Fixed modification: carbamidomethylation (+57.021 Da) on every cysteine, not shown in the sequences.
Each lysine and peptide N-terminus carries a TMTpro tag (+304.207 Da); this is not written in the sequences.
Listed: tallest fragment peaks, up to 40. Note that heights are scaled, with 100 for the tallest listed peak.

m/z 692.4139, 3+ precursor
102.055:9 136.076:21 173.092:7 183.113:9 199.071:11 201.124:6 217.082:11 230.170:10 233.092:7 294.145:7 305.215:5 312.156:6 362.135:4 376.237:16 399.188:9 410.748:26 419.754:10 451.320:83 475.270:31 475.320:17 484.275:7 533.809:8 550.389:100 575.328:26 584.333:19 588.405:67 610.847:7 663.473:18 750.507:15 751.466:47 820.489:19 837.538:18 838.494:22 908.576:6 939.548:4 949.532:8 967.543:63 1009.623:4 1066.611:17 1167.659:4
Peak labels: 451.320 = y1, 550.389 = y2, 663.473 = y3, 750.507 = y4, 837.538 = y5, 908.576 = y6, 1009.623 = y7, 475.320 = b2, 588.405 = b3, 751.466 = b4, 838.494 = b5, 967.543 = b6, 1066.611 = b7, 1167.659 = b8, 820.489 = b5-H2O, 949.532 = b6-H2O, 939.548 = a6, 173.092 = internal-TA, 183.113 = internal-VT-H2O, 199.071 = internal-SE-H2O, 201.124 = internal-VT, 217.082 = internal-SE, 102.055 = imm(E), 136.076 = imm(Y), 305.215 = cleaved tag
Proposed sequence: GLLYSEVTASSLVK (prob. 99%)
Modifications: only the fixed ones | Molecular formula: C82[13C]14H161N17[15N]4O28 | Theoretical neutral mass: 2074.2171 Da | Bonds covered: 12 of 13 | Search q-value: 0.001 | Source protein: Alpha-adducin (Add1, Q9QYC0) | Peptide ends: one end was not made by the enzyme | Order not fixed by the main ion series: G1-L2

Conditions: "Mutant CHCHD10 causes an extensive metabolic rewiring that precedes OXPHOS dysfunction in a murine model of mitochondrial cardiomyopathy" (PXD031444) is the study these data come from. Source organism: Mus musculus. The digestion used trypsin. The fragmentation method was HCD, and the measurements were made on Orbitrap Fusion Lumos.